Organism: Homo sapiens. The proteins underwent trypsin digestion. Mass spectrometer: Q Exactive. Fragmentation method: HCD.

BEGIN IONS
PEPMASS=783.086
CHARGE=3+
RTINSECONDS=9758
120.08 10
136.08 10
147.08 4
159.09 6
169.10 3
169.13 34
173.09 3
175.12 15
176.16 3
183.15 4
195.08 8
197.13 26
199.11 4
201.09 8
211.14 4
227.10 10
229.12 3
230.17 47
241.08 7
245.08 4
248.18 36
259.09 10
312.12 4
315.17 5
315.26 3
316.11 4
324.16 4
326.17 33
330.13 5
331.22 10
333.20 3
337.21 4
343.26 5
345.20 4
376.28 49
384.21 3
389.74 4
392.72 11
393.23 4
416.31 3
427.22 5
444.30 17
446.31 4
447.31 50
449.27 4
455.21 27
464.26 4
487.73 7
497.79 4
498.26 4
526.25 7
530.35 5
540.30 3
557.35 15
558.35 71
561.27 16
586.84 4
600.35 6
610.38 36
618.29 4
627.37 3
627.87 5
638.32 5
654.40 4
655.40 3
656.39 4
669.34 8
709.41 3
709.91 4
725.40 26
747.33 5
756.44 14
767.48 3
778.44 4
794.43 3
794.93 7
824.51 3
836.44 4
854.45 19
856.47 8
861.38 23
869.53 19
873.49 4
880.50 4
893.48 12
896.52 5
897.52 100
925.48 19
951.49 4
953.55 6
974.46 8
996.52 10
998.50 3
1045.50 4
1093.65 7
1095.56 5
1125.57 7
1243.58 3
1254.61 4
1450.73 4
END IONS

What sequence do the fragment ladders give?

The neutral mass calculated from the precursor m/z 783.086 and charge 3+ is 2346.236 Da.

y-ion ladder, read starting at the C-terminus, from H2O plus a proton (19.018):
y1 376.28: +357.26 = K(+229.16)
y2 447.31: +71.03 = A
y3 610.38: +163.07 = Y
y4 725.40: +115.02 = D
y5 854.45: +129.05 = E
y6 925.48: +71.03 = A
y7 996.52: +71.04 = A
y8 1125.57: +129.05 = E
y9 1254.61: +129.04 = E
y11 1450.73: +196.12 = possibly P + V (order not shown)
From the last y ion up to MH+: 896.51 = an unresolved gap

b ladder as read from the N-terminus, with a proton (1.007) as the base:
b1 331.22: +330.21 = T with the terminal +229.16
b2 444.30: +113.08 = L/I
b3 558.35: +114.05 = N
b4 655.40: +97.05 = P
b6 897.52: +242.12 = possibly E + L/I, or N + Q (order not shown)
b8 1093.65: +196.13 = possibly P + V (order not shown)

Sequence with mass gaps: [+229.1629]-TLNP<gap 242.12><gap 196.13>EEAAEDYAK[+229.1629]. Read L as L or I.

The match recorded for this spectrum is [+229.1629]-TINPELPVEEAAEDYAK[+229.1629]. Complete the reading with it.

242.12 Da is EL, whose residues add up to 242.127.
196.13 Da is PV, whose residues add up to 196.121.
The peptide's calculated mass is 2346.236 Da.

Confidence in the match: 99%
Fragment annotation: 376.28 [y1+], 447.31 [y2+], 610.38 [y3+], 725.40 [y4+], 854.45 [y5+], 925.48 [y6+], 996.52 [y7+], 1125.57 [y8+], 1254.61 [y9+], 1450.73 [y11+], 331.22 [b1+], 444.30 [b2+], 558.35 [b3+], 655.40 [b4+], 897.52 [b6+], 1093.65 [b8+], 836.44 [y5-H2O+], 880.50 [b6-NH3+], 416.31 [a2+], 530.35 [a3+], 869.53 [a6+], 169.13 [int PV-CO], 173.09 [int EA-CO], 183.15 [int LP-CO], 197.13 [int PV], 199.11 [int PE-CO], 201.09 [int EA], 211.14 [int LP], 227.10 [int PE], 229.12 [int VE], 241.08 [int EE-H2O], 245.08 [int ED], 259.09 [int EE], 312.12 [int EEA-H2O], 316.11 [int AED], 326.17 [int PVE], 330.13 [int EEA], 455.21 [int PVEE], 526.25 [int PVEEA], 136.08 [imm Y], 230.17 [intact tag]